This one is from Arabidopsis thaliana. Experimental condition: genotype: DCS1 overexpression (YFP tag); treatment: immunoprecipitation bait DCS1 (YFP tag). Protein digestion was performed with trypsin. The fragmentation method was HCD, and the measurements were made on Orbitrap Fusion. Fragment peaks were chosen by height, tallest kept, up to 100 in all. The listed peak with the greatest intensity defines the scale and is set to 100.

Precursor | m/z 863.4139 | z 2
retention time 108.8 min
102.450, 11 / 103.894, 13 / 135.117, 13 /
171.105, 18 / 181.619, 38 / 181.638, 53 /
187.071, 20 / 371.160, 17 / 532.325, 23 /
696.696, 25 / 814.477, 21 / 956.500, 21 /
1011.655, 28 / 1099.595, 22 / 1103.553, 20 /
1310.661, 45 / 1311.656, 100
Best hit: DAAGTPDAANYFPFLR [high, 90%]
Theoretical neutral mass: 1724.8158 Da
Bond coverage: 4 of 15
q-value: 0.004
Termini: one end was not made by the enzyme
Matched peaks: 187.07 = b2 | 532.33 = y4 | 956.50 = y7 | 1310.66 = y11